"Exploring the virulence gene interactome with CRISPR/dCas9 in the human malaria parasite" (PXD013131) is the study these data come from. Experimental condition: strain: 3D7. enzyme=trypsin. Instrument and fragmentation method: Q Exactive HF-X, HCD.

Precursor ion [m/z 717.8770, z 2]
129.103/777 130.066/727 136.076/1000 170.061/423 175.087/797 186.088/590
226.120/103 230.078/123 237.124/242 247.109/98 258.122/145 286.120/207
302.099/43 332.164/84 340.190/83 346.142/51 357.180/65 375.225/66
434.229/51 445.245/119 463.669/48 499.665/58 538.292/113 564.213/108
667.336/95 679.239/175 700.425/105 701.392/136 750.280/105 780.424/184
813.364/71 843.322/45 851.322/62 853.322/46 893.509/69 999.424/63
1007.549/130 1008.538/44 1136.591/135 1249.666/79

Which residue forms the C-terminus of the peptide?
Lysine (K)

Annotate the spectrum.
129.10: y1-H2O+
136.08: immonium Y
186.09: b2+
357.18: LEN internal
375.23: y3+
538.29: y4+
667.34: y5+
780.42: y6+
893.51: y7+
1007.55: y8+
1136.59: y9+
1249.67: y10+

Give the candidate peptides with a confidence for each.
{"GQLENILEYVEK": 0.99}

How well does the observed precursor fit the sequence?
m/z calculated: 717.8774. Resulting error: -0.5 ppm.